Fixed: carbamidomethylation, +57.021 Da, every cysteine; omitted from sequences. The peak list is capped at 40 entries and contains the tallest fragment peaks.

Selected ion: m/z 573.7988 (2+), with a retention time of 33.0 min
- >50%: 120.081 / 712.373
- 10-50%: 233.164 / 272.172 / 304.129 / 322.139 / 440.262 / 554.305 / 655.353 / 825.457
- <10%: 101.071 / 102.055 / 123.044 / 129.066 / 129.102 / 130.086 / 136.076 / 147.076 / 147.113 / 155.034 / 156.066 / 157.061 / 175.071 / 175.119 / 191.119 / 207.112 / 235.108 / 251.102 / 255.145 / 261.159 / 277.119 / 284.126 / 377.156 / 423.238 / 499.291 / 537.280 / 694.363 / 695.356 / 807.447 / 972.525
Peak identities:
175.119	y1
272.172	y2
440.262	y4
554.305	y5
655.353	y6
712.373	y7
825.457	y8
972.525	y9
175.071	b2
322.139	b3
255.145	y2-17
423.238	y4-17
537.280	y5-17
694.363	y7-18
807.447	y8-18
157.061	b2-18
304.129	b3-18
147.076	a2
207.112	internal SF-28
233.164	internal FL-28
235.108	internal SF
261.159	internal FL
120.081	imm. F
Potential peptides:
1. SSFLGTNPAPR (prob. 99%)
Monoisotopic mass: 1145.5829 Da | Precursor mass error: +0.1 ppm | Matched intensity: 86% | Bond coverage: 8 of 10 | From protein: Decreased expression in renal and prostate cancer protein (Derpc, P0CG14) | Protein's organism: Mus musculus | Neutral mass: 1145.583 Da

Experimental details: Taxon: Mus musculus. The sample: material: brain lysate; extract: RNA pulldown eluate (biotin elution). The protease used was trypsin. Instrument for these spectra: Q Exactive HF.